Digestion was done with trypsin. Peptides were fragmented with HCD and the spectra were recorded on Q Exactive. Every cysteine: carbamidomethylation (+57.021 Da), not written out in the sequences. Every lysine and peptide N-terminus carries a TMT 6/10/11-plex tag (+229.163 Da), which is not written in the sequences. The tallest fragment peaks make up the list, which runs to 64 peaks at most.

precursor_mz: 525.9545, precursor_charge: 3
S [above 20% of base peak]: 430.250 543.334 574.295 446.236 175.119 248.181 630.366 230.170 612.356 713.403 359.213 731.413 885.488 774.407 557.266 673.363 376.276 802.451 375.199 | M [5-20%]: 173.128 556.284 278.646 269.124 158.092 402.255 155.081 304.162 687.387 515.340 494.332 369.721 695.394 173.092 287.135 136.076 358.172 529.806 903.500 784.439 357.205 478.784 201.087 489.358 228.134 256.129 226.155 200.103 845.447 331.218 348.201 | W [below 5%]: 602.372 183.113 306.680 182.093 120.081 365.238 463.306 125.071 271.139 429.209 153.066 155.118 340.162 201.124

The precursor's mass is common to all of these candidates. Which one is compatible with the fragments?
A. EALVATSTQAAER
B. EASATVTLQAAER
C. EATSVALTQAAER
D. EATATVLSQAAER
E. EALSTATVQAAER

The answer is E, EALSTATVQAAER. Per candidate, the matched b and y ions number 8 for A, 8 for B, 7 for C, 9 for D and 15 for E.

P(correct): 99%
Explained peaks: 175.119 [y_1], 304.162 [y_2], 375.199 [y_3], 446.236 [y_4], 574.295 [y_5], 673.363 [y_6], 774.407 [y_7], 845.447 [y_8], 359.213 [b_1], 430.250 [b_2], 543.334 [b_3], 630.366 [b_4], 731.413 [b_5], 802.451 [b_6], 903.500 [b_7], 158.092 [y_1-NH3], 287.135 [y_2-NH3], 358.172 [y_3-NH3], 429.209 [y_4-NH3], 556.284 [y_5-H2O], 557.266 [y_5-NH3], 278.646 [y_5-H2O^2+], 612.356 [b_4-H2O], 713.403 [b_5-H2O], 784.439 [b_6-H2O], 885.488 [b_7-H2O], 331.218 [a_1], 402.255 [a_2], 515.340 [a_3], 602.372 [a_4], 155.081 [internal-TA-H2O], 173.092 [internal-TA], 173.128 [internal-LS-CO], 183.113 [internal-LS-H2O], 200.103 [internal-QA], 201.087 [internal-AE], 201.124 [internal-LS], 228.134 [internal-VQ], 271.139 [internal-QAA], 230.170 [tag ion]